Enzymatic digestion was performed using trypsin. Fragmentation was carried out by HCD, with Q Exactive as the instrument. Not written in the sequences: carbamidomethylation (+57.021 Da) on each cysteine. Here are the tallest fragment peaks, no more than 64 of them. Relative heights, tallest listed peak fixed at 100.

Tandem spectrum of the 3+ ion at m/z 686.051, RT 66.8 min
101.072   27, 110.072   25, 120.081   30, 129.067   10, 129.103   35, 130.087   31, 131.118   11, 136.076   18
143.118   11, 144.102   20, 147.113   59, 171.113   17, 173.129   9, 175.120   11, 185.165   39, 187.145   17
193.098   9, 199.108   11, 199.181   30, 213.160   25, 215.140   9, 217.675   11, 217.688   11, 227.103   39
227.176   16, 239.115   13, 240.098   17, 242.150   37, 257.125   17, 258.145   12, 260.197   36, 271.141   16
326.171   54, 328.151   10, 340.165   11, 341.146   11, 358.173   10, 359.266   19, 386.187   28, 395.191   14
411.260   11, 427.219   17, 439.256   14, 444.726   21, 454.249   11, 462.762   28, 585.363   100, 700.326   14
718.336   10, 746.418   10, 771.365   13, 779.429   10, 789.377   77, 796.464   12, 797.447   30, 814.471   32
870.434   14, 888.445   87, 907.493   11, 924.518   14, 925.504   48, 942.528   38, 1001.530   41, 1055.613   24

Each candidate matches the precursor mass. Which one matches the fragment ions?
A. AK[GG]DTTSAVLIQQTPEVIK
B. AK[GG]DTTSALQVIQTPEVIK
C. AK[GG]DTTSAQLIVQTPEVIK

A, which is AK[GG]DTTSAVLIQQTPEVIK.

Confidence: 0.99
Ion assignments: Imm-Q (101.072); y1-H2O (129.103); y1-NH3 (130.087); internal-AV-CO (143.118); y1 (147.113); internal-AV (171.113); internal-VL-CO (185.165); internal-TP (199.108); internal-LI-CO (199.181); internal-VL (213.160); internal-PE (227.103); internal-LI (227.176); internal-IQ (242.150); internal-QQ (257.125); internal-SAV (258.145); y2 (260.197); internal-PEV (326.171); internal-TPE (328.151); internal-K[GG]D (358.173); y3 (359.266); b7-H2O^2 (386.187); b7^2 (395.191); internal-TPEV (427.219); internal-PEVI (439.256); b8^2 (444.726); y8-H2O^2 (462.762); y5 (585.363); b6-H2O (700.326); b6 (718.336); b7-H2O (771.365); b7 (789.377); y7-H2O (796.464); y7-NH3 (797.447); y7 (814.471); b8-H2O (870.434); b8 (888.445); y8-H2O (924.518); y8-NH3 (925.504); y8 (942.528); b9 (1001.530); y9 (1055.613)